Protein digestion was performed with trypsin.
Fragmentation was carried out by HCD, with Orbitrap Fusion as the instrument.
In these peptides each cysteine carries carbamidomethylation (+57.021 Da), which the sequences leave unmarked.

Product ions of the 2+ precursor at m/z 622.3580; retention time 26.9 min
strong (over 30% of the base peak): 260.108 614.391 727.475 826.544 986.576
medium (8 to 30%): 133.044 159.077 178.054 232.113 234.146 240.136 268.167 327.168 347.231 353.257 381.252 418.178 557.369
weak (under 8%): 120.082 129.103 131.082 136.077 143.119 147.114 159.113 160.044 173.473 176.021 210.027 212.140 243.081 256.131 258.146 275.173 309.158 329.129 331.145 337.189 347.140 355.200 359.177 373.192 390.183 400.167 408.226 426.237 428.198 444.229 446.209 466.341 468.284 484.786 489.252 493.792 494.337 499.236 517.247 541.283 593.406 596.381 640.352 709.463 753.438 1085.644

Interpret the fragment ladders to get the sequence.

The precursor ion at m/z 622.3580 carries charge 2+, so its neutral mass is 1242.701 Da.

Here is the y series, read from the C-terminus and starting from water plus a proton (19.018):
y1 147.114: +128.096 = K
y2 234.146: +87.032 = S
y3 347.231: +113.085 = L/I
y5 557.369: +210.138 = a gap that may be L/I + P (this step gives no order)
y6 614.391: +57.022 = G
y7 727.475: +113.084 = L/I
y8 826.544: +99.069 = V
y9 986.576: +160.032 = C(+57.02)
y10 1085.644: +99.068 = V
What remains between the final y ion and the whole peptide (MH+)? 158.06 = a gap that may be A + S, or G + T (this step gives no order)

Start at 1.007 (a proton) and follow the b series from the N-terminus:
b2 159.077: +158.070 = a gap that may be A + S, or G + T (this step gives no order)
b3 258.146: +99.069 = V
b4 418.178: +160.032 = C(+57.02)
b5 517.247: +99.069 = V

From these steps alone: <gap 158.070>VCVLG<gap 210.138>LSK. L = Leu or Ile.

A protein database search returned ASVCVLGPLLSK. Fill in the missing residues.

158.070 = AS (calculated 158.069)
210.138 = PL (calculated 210.137)
Its calculated mass is 1242.701 Da, and the precursor gives 1242.701.

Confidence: 99%
Ions assigned:
m/z 727.48: y7
m/z 614.39: y6
m/z 986.58: y9
m/z 826.54: y8
m/z 260.11: int(VC)
m/z 240.14: b3-H2O
m/z 557.37: y5
m/z 232.11: int(VC-CO)
m/z 234.15: y2
m/z 268.17: int(LGP)
m/z 347.23: y3
m/z 133.04: Imm-C(cam)
m/z 418.18: b4
m/z 381.25: int(LGPL)
m/z 159.08: b2
m/z 400.17: b4-H2O
m/z 1085.64: y10
m/z 359.18: int(VCV)
m/z 493.79: y9 2+
m/z 499.24: b5-H2O
m/z 147.11: y1
m/z 373.19: int(CVL)
m/z 129.10: y1-H2O
m/z 347.14: int(SVC)
m/z 258.15: b3
m/z 390.18: a4
m/z 131.08: a2
m/z 517.25: b5
m/z 596.38: y6-H2O
m/z 489.25: a5
m/z 329.13: int(SVC-H2O)
m/z 709.46: y7-H2O
m/z 446.21: int(SVCV)
m/z 484.79: y9-H2O 2+